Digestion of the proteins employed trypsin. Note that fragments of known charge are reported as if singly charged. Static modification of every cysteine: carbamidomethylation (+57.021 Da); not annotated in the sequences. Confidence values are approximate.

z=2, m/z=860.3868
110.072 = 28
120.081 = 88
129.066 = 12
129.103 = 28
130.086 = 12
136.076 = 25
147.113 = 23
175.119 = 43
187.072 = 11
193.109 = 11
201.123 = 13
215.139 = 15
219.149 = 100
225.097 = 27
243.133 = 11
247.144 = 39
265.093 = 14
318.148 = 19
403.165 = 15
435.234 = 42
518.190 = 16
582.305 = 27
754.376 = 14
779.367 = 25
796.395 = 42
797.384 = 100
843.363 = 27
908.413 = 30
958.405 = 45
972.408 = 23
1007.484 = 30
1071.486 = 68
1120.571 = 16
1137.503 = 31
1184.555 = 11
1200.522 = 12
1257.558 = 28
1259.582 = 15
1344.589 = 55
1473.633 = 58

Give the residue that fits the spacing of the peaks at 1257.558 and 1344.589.
Here the gap is 87.031, a match for serine (S) with its residue mass of 87.032.

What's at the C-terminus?
R (arginine).

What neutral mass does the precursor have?
1718.759 Da, the result of (m/z minus 1.00728) times 2.

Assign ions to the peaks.
y1 (175.119) | y3 (435.234) | y4 (582.305) | y7 (958.405) | y8 (1071.486) | y10 (1257.558) | y11 (1344.589) | y12 (1473.633) | b2 (247.144) | a2 (219.149) | internal-GE (187.072) | internal-EL-CO (215.139) | internal-EL (243.133) | internal-ELC (403.165) | imm. F (120.081) | imm. Y (136.076)

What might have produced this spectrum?
FVESGELCSEFPYR (99%)

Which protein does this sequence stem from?
histone acetyltransferase (LOC118263268, A0A9R0E9J6, Spodoptera frugiperda), residues 1346 to 1359 (shared; other genes: 1).

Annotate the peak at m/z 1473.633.
The ion observed at m/z 1473.633 is y12. It represents the last 12 residues (ESGELCSEFPYR), charge 1+.

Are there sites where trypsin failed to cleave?
No.